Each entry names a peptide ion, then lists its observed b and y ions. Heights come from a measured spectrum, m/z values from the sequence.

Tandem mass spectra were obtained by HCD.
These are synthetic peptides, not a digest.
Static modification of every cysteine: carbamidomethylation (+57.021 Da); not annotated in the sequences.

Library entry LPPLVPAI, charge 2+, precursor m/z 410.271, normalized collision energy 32
520.349:100 "b5"
132.102:71 "y1"
211.144:56 "b2"
308.197:53 "b3"
300.192:49 "y3"
421.281:34 "b4"
203.139:17 "y2"
688.439:6 "b7"

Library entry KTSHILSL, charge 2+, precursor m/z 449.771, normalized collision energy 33
454.241:100 "b4"
219.134:97 "y2"
567.325:66 "b5"
132.102:39 "y1"
680.409:20 "b6"
284.166:19 "b5++"
340.708:13 "b6++"
384.224:12 "b7++"
227.624:8 "b4++"
767.441:7 "b7"
110.071:6 "imm. H"
770.441:4 "y7"
332.218:3 "y3"
230.150:2 "b2"
582.361:2 "y5"
669.393:2 "y6"
317.182:1 "b3"

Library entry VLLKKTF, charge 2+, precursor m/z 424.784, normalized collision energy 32
636.408:100 "y5"
395.229:80 "y3"
523.324:69 "y4"
375.250:67 "y6++"
213.160:54 "b2"
749.492:27 "y6"
166.086:26 "y1"
318.708:19 "y5++"
267.134:13 "y2"
582.434:7 "b5"
683.481:6 "b6"
326.244:4 "b3"
342.244:2 "b6++"

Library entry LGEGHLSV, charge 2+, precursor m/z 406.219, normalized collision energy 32
494.236:100 "b5"
698.347:69 "y7"
171.113:22 "b2"
205.118:17 "y2"
512.283:14 "y5"
455.261:11 "y4"
118.086:10 "y1"
641.325:9 "y6"
607.320:5 "b6"
694.352:3 "b7"
247.622:2 "b5++"

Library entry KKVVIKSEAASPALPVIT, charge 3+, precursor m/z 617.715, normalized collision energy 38
655.396:100 "b13++"
129.102:81 "b2++"
233.150:68 "y2"
711.938:49 "b14++"
120.066:35 "y1"
571.351:32 "b11++"
568.418:31 "b5"
257.197:24 "b2"
619.877:24 "b12++"
356.266:18 "b3"
455.334:18 "b4"
429.271:16 "y4"
1054.662:9 "b10"
1141.694:9 "b11"
760.464:6 "b15++"
228.171:5 "b4++"
527.835:5 "b10++"
696.513:4 "b6"
983.625:4 "b9"
492.316:3 "b9++"
912.588:3 "b8"
783.545:2 "b7"
809.998:2 "b16++"
542.355:1 "y5"

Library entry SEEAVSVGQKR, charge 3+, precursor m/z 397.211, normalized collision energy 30
674.394:100 "y6"
488.294:76 "y4"
337.701:44 "y6++"
217.082:40 "b2"
587.362:29 "y5"
387.235:23 "y7++"
422.754:21 "y8++"
773.463:21 "y7"
175.119:16 "y1"
487.275:15 "y9++"
294.185:11 "y5++"
244.651:6 "y4++"
431.272:5 "y3"
844.500:5 "y8"
303.214:4 "y2"
346.124:4 "b3"
417.162:2 "b4"

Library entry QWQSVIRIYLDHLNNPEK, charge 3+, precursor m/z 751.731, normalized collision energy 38
373.208:100 "y3"
147.113:33 "y1"
601.294:28 "y5"
851.437:23 "y7"
487.251:22 "y4"
714.378:19 "y6"
315.145:17 "b2"
276.155:14 "y2"
970.023:13 "y16++"
905.994:12 "y15++"
966.464:10 "y8"
1079.548:7 "y9"
426.222:5 "y7++"
443.204:5 "b3"
756.402:5 "y12++"
812.944:5 "y13++"
1402.748:5 "b11"
187.108:4 "y3++"
862.478:4 "y14++"
1287.721:4 "b10"
883.970:2 "b14++"
898.489:2 "b7"
1063.063:2 "y17++"
1355.695:2 "y11"
244.129:1 "y4++"
678.351:1 "y11++"

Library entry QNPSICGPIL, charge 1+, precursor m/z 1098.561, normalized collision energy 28
856.460:100 "y8"
559.291:52 "y5"
243.109:16 "b2"
342.239:16 "y3"
700.308:16 "b6"
757.330:13 "b7"
540.278:12 "b5"
399.260:10 "y4"
427.194:10 "b4"
672.375:10 "y6"
967.467:10 "b9"
340.162:4 "b3"
759.407:2 "y7"
854.383:2 "b8"
970.503:2 "y9"

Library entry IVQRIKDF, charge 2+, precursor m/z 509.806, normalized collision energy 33
806.452:100 "y6"
166.086:74 "y1"
905.520:54 "y7"
427.266:39 "b7++"
453.264:32 "y7++"
738.498:32 "b6"
281.113:26 "y2"
213.160:21 "b2"
497.319:17 "b4"
409.208:15 "y3"

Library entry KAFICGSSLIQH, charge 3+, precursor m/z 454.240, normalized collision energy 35
156.077:100 "y1"
460.292:30 "b4"
397.219:26 "y3"
284.135:17 "y2"
347.208:13 "b3"
597.336:12 "y5"
510.303:11 "y4"
677.344:8 "b6"
741.389:6 "y7"
200.139:4 "b2"
620.323:4 "b5"
684.367:4 "y6"
255.655:3 "y4++"
299.171:3 "y5++"
851.408:3 "b8"
199.113:2 "y3++"
764.376:2 "b7"
310.665:1 "b5++"

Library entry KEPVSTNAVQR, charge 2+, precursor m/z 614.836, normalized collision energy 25
486.267:100 "y9++"
971.527:95 "y9"
775.406:22 "y7"
258.145:18 "b2"
550.788:18 "y10++"
1100.569:12 "y10"
688.374:6 "y6"
175.119:5 "y1"
454.266:5 "b4"
587.326:5 "y5"
874.474:5 "y8"
303.178:3 "y2"
402.246:2 "y3"
473.283:2 "y4"
541.298:2 "b5"
355.198:1 "b3"
926.494:1 "b9"
1054.553:1 "b10"